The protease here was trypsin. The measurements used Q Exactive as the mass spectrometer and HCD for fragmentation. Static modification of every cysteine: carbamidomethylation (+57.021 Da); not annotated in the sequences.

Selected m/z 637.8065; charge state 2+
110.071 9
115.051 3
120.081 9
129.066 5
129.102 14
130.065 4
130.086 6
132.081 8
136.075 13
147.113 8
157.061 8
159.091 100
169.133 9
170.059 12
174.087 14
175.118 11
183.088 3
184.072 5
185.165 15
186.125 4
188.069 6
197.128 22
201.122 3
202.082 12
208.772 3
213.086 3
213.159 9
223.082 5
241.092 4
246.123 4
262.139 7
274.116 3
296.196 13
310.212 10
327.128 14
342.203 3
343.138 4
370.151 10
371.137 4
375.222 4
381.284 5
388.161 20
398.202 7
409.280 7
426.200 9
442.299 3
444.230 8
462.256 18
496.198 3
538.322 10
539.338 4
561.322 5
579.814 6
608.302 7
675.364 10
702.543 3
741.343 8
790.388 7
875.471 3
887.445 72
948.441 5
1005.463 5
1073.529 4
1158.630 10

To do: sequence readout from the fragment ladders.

The precursor ion at m/z 637.8065 carries charge 2+, so its neutral mass is 1273.598 Da.

y-ion series, C-terminus onward, starting at 19.018 (water plus a proton):
y1 147.113: +128.095 = K
y2 262.139: +115.026 = D
y3 375.222: +113.083 = L/I
y4 462.256: +87.034 = S
y5 561.322: +99.066 = V
y6 675.364: +114.042 = N
y7 790.388: +115.024 = D
y8 887.445: +97.057 = P
y9 1073.529: +186.084 = W
From the final y ion to the full peptide (MH+): 201.08 = possibly N + S (order not shown)

The b ions, taken from the N-terminus, build up from a proton (1.007):
b2 202.082: +201.075 = possibly N + S (order not shown)
b3 388.161: +186.079 = W

From these steps alone: <gap 201.075>WPDNVSLDK. Any L could be I.

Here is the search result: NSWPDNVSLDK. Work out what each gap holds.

201.075 Da is NS, whose residues add up to 201.075.
Total: 1273.594 Da calculated, 1273.598 Da from the precursor.

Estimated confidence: near certain
What each peak is: 129.102: y1-H2O | 130.086: y1-NH3 | 147.113: y1 | 159.091: imm(W) | 174.087: a2 | 184.072: b2-H2O | 201.122: int(SL) | 202.082: b2 | 213.086: int(PD) | 246.123: int(SW-CO) | 262.139: y2 | 274.116: int(SW) | 327.128: int(PDN) | 370.151: b3-H2O | 371.137: b3-NH3 | 375.222: y3 | 388.161: b3 | 426.200: int(PDNV) | 444.230: y8++ | 462.256: y4 | 561.322: y5 | 675.364: y6 | 790.388: y7 | 887.445: y8 | 1073.529: y9